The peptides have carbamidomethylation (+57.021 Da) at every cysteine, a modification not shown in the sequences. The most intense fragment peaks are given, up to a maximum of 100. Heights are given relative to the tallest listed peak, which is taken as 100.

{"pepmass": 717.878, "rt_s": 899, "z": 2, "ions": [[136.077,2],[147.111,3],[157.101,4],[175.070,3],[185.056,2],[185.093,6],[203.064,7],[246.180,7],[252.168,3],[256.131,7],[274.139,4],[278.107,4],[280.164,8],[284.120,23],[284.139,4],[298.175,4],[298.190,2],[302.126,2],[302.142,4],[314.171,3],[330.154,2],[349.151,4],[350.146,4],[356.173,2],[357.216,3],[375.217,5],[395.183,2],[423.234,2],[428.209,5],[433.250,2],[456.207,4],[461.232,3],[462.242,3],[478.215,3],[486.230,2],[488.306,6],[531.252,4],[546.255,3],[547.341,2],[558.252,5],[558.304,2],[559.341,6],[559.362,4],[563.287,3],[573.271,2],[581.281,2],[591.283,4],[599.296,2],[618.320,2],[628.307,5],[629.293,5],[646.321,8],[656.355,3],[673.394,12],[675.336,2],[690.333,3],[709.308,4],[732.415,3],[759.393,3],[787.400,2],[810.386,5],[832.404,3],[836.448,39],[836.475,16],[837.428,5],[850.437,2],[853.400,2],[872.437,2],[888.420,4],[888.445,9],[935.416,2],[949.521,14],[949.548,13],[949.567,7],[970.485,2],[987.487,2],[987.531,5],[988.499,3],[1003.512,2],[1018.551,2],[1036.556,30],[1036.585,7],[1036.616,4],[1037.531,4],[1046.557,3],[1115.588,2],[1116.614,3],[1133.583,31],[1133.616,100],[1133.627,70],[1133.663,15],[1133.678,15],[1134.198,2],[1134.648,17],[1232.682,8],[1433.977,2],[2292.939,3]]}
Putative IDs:
- DSVPSIYNALEVK [99%]
Backbone bonds with an ion: 11 of 12
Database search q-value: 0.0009
Taxon: Pseudomonas syringae
Observed mass: 1433.741 Da
Fragment matches: y1 (147.11), y2 (246.18), y3 (375.22), y4 (488.31), y5 (559.34), y6 (673.39), y7 (836.45), y8 (949.55), y9 (1036.56), y10 (1133.62), y11 (1232.68), b2 (203.06), b6 (599.30), y3-H2O (357.22), y6-NH3 (656.36), y9-H2O (1018.55), y10-H2O (1115.59), y10-NH3 (1116.61), y10-H2O 2+ (558.30), b2-H2O (185.06), b3-H2O (284.12), b6-H2O (581.28), a2 (175.07), a3 (274.14), int(PS) (185.09), int(PSI-H2O) (280.16), int(PSI) (298.18), int(ALE) (314.17), int(YNA) (349.15), int(NALE) (428.21), imm Y (136.08)

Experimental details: Derived from Pseudomonas syringae. Secretome of Pseudomonas syringae pv. actinidiae biovar 3 was compared after 24 h in hrp-inducing minimal medium with or without kiwifruit or tomato leaf extract. The study asks how plant signals and temperature affect type III secretion and protein secretion. The digesting enzyme was trypsin. Spectra from TripleTOF 5600.